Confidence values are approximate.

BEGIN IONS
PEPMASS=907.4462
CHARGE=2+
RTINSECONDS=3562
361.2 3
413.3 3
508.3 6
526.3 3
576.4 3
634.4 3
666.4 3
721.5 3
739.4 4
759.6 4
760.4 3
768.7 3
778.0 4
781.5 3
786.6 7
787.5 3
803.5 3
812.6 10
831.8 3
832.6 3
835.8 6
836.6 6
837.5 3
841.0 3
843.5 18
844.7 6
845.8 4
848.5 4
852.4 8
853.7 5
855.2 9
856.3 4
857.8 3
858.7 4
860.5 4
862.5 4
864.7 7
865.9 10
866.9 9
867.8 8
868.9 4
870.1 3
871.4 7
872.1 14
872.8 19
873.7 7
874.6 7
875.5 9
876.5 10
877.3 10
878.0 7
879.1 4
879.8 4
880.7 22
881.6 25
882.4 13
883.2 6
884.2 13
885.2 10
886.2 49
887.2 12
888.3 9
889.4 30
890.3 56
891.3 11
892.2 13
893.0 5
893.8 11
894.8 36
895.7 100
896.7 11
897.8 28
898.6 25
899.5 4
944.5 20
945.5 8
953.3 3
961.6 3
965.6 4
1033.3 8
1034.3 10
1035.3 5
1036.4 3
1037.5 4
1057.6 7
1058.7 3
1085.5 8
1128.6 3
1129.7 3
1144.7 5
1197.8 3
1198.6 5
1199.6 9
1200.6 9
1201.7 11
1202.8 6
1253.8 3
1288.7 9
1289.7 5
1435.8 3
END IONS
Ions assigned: 944.5 is y(8) | 843.5 is y(7) | 1201.7 is y(11) | 812.6 is y(15)^2 | 1288.7 is y(12) | 852.4 is b(8)-H2O | 945.5 is y(8) iso1 | 786.6 is y(6) | 1057.6 is y(9) | 1202.8 is y(11) iso1 | 508.3 is b(4)-H2O | 844.7 is y(7) iso1 | 1289.7 is y(12) iso1 | 1144.7 is y(10) | 739.4 is b(7)-H2O | 526.3 is b(4) | 576.4 is y(4) | 1058.7 is y(9) iso1 | 413.3 is y(3) | 361.2 is b(3)-H2O | 1435.8 is y(13) | 787.5 is y(6) iso1
Rank 1: [+43.0058]-FSTFSGSITGPLYTHR - 0.35

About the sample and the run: The sample originates from Mus musculus. The protein sample was treated with trypsin for digestion. Spectra from Orbitrap Fusion ETD, fragmentation method CID. MS2 resolution: low (0.5 m/z tolerance).